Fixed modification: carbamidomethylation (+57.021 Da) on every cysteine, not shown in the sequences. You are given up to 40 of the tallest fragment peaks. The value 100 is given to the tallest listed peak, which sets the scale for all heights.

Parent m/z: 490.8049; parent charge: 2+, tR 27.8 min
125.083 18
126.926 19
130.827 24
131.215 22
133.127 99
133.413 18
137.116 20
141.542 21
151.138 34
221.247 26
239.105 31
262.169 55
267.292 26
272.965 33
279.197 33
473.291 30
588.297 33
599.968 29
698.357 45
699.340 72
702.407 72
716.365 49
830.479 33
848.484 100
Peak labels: y1 +K(+4) at 151.14; y2 +Q at 279.20; y5 +GHD at 588.30; y6 +Q at 716.37; y7 +K(+4) at 848.48; b6 at 702.41; b7 +Q at 830.48; y1-H2O at 133.13; y2-NH3 at 262.17; y6-H2O at 698.36; y6-NH3 at 699.34
Possible sequences:
1. K(+4)K(+4)QGHDQK(+4) | 99%
Formula: C40H57[2H]12N15O13; Calculated monoisotopic mass: 979.5952 Da; Precursor mass error: -0.0 ppm; Matched intensity: 66%; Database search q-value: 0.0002; Protein: Zinc finger protein 706 (ZNF706, Q9Y5V0); Protein's organism: Homo sapiens; Measured neutral mass: 979.595 Da; Order taken from the database: G4-D6

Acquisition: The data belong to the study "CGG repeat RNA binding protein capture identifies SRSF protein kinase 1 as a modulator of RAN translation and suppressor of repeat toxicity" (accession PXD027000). The sample under study is from Homo sapiens. The study captures proteins bound to CGG repeat RNA inside cells to find regulators of repeat-associated non-AUG (RAN) translation in FXTAS. HEK293T cells were SILAC-labelled, with light cells expressing a PP7-tagged AUG-nLuc control RNA, medium cells a CGG100 repeat RNA and heavy cells a GGGGCC70 repeat RNA. Tagged RNAs were pulled down via FLAG-tagged PP7 coat protein under basal conditions or after thapsigargin-induced stress, in two independent experiments. Triplex SILAC HEK293T, PP7-tagged RNA baits captured with PCP-3xFLAG on M2 FLAG beads; on-bead DTT reduction and trypsin digestion; 50 cm PepMap C18 nano-LC, 180 min gradient; Orbitrap Fusion. Sample details: strain: HEK293T; material: cells; extract: FLAG pull-down of PP7-tagged RNA. Protein digestion was performed with trypsin. MS2 spectra: HCD, acquired on Orbitrap Fusion.